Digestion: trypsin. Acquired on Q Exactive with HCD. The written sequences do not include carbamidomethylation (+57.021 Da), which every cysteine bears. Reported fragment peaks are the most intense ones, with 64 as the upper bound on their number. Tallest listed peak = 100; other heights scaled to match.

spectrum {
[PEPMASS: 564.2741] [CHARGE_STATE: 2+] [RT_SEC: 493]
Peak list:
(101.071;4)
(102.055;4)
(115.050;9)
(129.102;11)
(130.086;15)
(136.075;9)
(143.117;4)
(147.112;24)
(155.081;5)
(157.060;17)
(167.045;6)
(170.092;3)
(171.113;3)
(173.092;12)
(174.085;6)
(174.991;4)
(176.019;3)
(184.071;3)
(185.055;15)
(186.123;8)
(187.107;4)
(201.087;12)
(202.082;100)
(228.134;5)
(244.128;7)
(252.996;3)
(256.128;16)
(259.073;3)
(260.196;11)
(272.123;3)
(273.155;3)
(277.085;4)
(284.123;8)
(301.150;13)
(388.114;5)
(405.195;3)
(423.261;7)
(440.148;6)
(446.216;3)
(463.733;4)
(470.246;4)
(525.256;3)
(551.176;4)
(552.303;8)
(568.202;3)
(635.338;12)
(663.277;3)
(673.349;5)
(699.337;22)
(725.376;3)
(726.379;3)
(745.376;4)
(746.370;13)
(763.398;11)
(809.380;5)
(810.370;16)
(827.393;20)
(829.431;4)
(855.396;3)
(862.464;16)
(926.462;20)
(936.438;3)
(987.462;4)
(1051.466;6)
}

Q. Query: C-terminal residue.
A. Residue: lysine (K).

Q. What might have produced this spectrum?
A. SNVQM[+15.9949]EYIK (prob. 99%)

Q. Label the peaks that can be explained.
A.
mz,ion
101.071,Q immonium
102.055,E immonium
129.102,y1-H2O
130.086,y1-NH3
136.075,Y immonium
147.112,y1
174.085,a2
184.071,b2-H2O
185.055,b2-NH3
202.082,b2
228.134,int. VQ
259.073,int. M[+15.9949]E-H2O
260.196,y2
273.155,a3
277.085,int. M[+15.9949]E
284.123,b3-NH3
301.150,b3
405.195,y6-H2O++
423.261,y3
440.148,int. M[+15.9949]EY
463.733,y7++
552.303,y4
568.202,int. QM[+15.9949]EY
635.338,y5-CH4SO
699.337,y5
763.398,y6-CH4SO
809.380,y6-H2O
810.370,y6-NH3
827.393,y6
862.464,y7-CH4SO
926.462,y7

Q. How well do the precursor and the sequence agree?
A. Using the theoretical m/z of 564.2737, one obtains an error of +0.7 ppm.

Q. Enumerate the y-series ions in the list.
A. y1, y2, y3, y4, y5, y6 and y7.

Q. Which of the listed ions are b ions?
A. b2 and b3.

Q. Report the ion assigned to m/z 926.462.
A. m/z: 926.462 | Ion: y7 | Description: the last 7 residues (VQMEYIK), charge 1+